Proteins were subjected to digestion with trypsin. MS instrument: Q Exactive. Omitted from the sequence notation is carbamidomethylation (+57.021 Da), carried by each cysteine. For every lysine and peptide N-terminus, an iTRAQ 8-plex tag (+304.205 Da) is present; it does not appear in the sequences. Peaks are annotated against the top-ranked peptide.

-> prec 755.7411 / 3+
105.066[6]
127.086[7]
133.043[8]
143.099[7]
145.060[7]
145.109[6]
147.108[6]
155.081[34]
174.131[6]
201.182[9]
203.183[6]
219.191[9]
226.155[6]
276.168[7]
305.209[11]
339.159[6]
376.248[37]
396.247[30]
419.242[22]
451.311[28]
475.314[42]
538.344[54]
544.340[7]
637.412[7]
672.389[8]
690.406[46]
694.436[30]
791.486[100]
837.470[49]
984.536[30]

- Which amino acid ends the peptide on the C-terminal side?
  Lysine, symbol K.

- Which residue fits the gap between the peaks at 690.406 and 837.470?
  Between the peaks lies a gap of 147.064, matching phenylalanine (F), for which the residue mass is 147.068.

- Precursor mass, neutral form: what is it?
  2264.201 Da = 3 × (m/z − 1.00728).

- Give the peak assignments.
  - y1, 451.311
- y2, 538.344
- y3, 637.412
- y4, 694.436
- y5, 791.486
- y5^2, 396.247
- b1, 376.248
- b2, 475.314
- b4, 690.406
- b5, 837.470
- b6, 984.536
- b3-H2O, 544.340
- b4-H2O, 672.389
- int. PG-CO, 127.086
- int. SG, 145.060
- int. PG, 155.081
- imm C(cam), 133.043
- intact tag, 305.209

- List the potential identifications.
  AVSQFFSGSCVPGVSK [0.99]

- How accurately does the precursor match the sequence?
  The m/z calculates to 755.7434, so the error is -3.1 ppm.

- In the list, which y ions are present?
  y1, y2, y3, y4 and y5.